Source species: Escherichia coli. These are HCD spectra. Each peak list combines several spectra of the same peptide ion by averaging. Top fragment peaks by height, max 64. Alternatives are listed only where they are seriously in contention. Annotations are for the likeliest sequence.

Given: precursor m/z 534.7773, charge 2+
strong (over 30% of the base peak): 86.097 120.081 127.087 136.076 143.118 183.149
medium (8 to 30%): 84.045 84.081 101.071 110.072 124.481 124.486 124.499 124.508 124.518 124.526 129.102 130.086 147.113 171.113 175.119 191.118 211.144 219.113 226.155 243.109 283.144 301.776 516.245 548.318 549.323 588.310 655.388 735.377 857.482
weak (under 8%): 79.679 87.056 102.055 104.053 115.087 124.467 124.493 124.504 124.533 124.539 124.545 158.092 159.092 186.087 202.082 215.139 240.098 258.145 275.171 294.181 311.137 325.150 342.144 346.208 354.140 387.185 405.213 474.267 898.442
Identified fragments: 84.045 -> imm(Q-NH3), 84.081 -> imm(K-NH3), 86.097 -> imm(L/I), 87.056 -> imm(N), 101.071 -> imm(Q), 120.081 -> imm(F), 129.102 -> y1-H2O+, 130.086 -> y1-NH3+, 136.076 -> imm(Y), 143.118 -> a2+, 147.113 -> y1+, 171.113 -> b2+, 243.109 -> int(NQ), 258.145 -> y2-NH3+, 275.171 -> y2+, 283.144 -> int(YF-CO), 311.137 -> int(YF), 346.208 -> y3+, 474.267 -> y4+, 588.310 -> y5+, 735.377 -> y6+, 898.442 -> y7+
Suggested sequence: GLYFNQAQK, 0.99
Molecular formula: C49H73N13O14
Explained intensity: 53%
Bond coverage: 7 of 8
Species: Escherichia coli